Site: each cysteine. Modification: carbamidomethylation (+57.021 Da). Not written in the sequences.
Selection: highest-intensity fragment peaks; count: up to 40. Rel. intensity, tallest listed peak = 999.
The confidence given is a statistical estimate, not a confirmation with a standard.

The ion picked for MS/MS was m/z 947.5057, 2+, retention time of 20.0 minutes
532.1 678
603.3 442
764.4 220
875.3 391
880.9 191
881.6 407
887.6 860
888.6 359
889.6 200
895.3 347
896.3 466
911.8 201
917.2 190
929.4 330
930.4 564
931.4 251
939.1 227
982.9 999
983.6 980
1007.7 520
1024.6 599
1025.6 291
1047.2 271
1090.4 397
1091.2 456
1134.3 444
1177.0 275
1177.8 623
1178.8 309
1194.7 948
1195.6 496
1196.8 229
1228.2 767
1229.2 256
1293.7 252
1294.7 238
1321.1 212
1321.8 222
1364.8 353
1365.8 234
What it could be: {"ANGSTVAVGIHPSNVEITK": 0.90}
Formula: C81H136N24O28 | Theoretical neutral mass: 1892.9956 Da | Share of listed intensity explained: 31% | Backbone bonds with an ion: 5 of 18 | Protein: 60S_ribosomal_protein_L26_-_putative (LINF_240026700, A0A6L0XFM0) | Location: 87-105
Ions assigned:
887.6: y(8)
1024.6: y(9)
1194.7: y(11)
1293.7: y(12)
1364.8: y(13)
1007.7: b(11)
888.6: y(8) M+1
1025.6: y(9) M+1
1195.6: y(11) M+1
1294.7: y(12) M+1
1365.8: y(13) M+1

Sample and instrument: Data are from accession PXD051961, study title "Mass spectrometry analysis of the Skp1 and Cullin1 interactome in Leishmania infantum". Source organism: Leishmania infantum. Experimental condition: material: promastigote cells; genotype: parental Cas9 T7 (untagged control); treatment: anti-myc pull-down, no bait (control); extract: anti-myc immunoprecipitate, on-bead tryptic digest. The enzyme used for digestion was trypsin. Setup: LTQ Orbitrap Velos, CID. MS2 resolution: low (0.5 m/z tolerance).